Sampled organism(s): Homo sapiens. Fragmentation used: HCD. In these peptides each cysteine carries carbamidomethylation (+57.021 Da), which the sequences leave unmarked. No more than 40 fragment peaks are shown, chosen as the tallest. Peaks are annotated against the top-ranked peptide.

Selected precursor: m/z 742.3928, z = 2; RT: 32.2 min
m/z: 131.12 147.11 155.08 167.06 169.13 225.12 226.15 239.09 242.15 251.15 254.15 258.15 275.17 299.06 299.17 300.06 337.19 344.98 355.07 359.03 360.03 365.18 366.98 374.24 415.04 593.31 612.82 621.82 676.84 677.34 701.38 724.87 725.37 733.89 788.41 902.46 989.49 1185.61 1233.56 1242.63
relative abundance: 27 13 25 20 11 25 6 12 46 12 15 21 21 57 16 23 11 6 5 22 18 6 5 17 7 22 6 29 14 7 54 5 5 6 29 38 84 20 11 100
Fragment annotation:
  147.11 y(1) +K
  275.17 y(2) +Q
  374.24 y(3) +V
  701.38 y(6) +PTE
  788.41 y(7) +S
  902.46 y(8) +N
  989.49 y(9) +S
  1185.61 y(11) +PV
  593.31 y(11)++
  1242.63 y(12) +G
  621.82 y(12)++
  242.15 b(2) +LQ
  299.17 b(3) +G
  258.15 y(2)-NH3
  612.82 y(12)-H2O++
  676.84 y(13)-H2O++
  677.34 y(13)-NH3++
  225.12 b(2)-NH3
  155.08 int(GP)
  254.15 int(GPV)
Best hit: LQGPVSNSPTEVQK
How sure: 99%
Could also be: none close
Molecular formula: C63H106N18O23
Calculated monoisotopic mass: 1482.7678 Da
Precursor mass error: +2.2 ppm
Intensity explained: 69%
Bonds covered: 9 of 13
Protein match: Solute carrier family 22 member 16 (SLC22A16, Q86VW1)
Protein positions: 330-343
Species: Homo sapiens